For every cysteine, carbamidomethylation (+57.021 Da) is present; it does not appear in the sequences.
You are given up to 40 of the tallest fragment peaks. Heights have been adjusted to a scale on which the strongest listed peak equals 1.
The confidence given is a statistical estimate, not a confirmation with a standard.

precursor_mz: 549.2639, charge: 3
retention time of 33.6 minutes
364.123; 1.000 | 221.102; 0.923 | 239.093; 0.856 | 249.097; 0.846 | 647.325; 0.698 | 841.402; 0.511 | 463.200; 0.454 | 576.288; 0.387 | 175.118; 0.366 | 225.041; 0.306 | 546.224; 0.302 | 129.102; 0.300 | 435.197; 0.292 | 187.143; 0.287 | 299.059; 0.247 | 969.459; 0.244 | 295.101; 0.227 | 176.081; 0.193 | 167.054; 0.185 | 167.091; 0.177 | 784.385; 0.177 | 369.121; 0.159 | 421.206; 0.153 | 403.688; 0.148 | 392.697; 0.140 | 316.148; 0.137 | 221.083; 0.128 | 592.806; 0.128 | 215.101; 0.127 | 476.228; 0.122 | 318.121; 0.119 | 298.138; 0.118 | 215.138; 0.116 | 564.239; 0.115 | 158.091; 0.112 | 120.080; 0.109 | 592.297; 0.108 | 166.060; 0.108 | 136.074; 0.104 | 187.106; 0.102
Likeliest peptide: (-17.03)-QHDVTLQGHAIQCR, probability 99%
PTMs: cyclisation to pyroglutamate on the N-terminus | Elemental formula: C68H108N24O22S | Precursor mass error: -5.6 ppm | Matched intensity: 63% | Bond coverage: 10 of 13 | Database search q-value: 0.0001 | From protein: Pyruvate carboxylase, subunit A (pycA, A0A0K2GAB2) | Residues: 349-362 | Taxon: Nitrospira moscoviensis | Order not shown by the fragments: Q1-H2, V4-T5, Q12-C13
Ion assignments:
158.091,y1-NH3
175.118,y1
187.106,DV-CO internal
187.143,TL-CO internal
215.101,DV internal
215.138,TL internal
221.102,a2
249.097,b2
298.138,DVT-H2O internal
316.148,DVT internal
318.121,y2-NH3
364.123,b3
392.697,y6++
421.206,y7++
546.224,b5-H2O
564.239,b5
576.288,y4
592.297,b11++
647.325,y5
784.385,y6
841.402,y7
969.459,y8

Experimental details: The sample is from Nitrospira moscoviensis. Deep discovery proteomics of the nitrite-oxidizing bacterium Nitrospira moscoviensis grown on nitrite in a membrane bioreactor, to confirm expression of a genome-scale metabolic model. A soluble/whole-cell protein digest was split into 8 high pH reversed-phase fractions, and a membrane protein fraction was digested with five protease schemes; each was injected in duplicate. Conditions of this sample: run type: fraction series; strain: M-1; genome: NZ_CP011801.1; material: cells; medium: NOB mineral salts medium with nitrite; setting: membrane bioreactor, steady state; extract: soluble protein fraction, high pH reversed-phase fractionated; fraction: high pH fraction 4. Digestion enzyme: trypsin. Recorded on Q Exactive.